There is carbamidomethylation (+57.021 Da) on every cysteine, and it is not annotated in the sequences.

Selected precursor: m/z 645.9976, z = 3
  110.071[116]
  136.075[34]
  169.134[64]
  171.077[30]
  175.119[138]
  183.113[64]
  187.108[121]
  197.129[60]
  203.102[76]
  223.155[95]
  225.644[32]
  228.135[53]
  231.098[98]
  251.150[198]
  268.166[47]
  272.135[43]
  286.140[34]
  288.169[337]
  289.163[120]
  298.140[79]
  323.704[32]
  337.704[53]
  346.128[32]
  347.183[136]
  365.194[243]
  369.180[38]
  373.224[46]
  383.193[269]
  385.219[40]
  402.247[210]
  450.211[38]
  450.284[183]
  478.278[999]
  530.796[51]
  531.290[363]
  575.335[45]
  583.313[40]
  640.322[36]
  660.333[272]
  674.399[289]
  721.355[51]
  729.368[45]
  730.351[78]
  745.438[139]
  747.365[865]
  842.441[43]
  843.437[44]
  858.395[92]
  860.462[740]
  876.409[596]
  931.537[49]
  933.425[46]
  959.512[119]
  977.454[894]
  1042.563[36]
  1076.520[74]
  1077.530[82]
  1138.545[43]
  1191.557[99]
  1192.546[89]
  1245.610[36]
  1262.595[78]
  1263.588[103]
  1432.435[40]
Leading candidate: HLNIPVADVTESEELNR
Assignment confidence: 99%
Elemental formula: C82H134N24O30
Error: +0.6 ppm
Bonds covered: 15 of 16
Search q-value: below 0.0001
Organism: Toxoplasma gondii
Measured neutral mass: 1934.971 Da
Residues whose order the peaks leave open: H1-L2
Assigned peaks: 478.28 [b4], 977.45 [y8], 747.37 [y6], 860.46 [b8], 876.41 [y7], 531.29 [y4], 288.17 [b5++], 674.40 [b6], 660.33 [y5], 383.19 [internal-PVAD], 365.19 [b3], 402.25 [y3], 251.15 [b2], 450.28 [a4], 745.44 [b7], 175.12 [y1], 347.18 [b3-H2O], 289.16 [y2], 110.07 [H immonium], 1263.59 [y11 isotope], 1191.56 [y10], 231.10 [internal-TE], 223.16 [a2], 858.40 [y7-H2O], 1077.53 [y9 isotope], 1262.60 [y11], 203.10 [internal-TE-CO], 1076.52 [y9], 169.13 [internal-PV-CO], 197.13 [internal-PV], 228.14 [internal-LN], 337.70 [b6++], 721.36 [y13-NH3++], 530.80 [b10++], 268.17 [internal-PVA], 373.22 [b7++], 575.34 [b5], 272.14 [y2-NH3], 385.22 [y3-NH3], 583.31 [internal-PVADVT], 1042.56 [b10-H2O], 640.32 [parent-NH3+++], 286.14 [internal-VAD], 346.13 [internal-ESE]

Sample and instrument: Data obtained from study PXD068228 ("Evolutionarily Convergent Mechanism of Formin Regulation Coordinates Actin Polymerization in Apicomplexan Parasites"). Source organism: Toxoplasma gondii ME49. Cleavage enzyme: trypsin. For these measurements the instrument was Orbitrap Eclipse.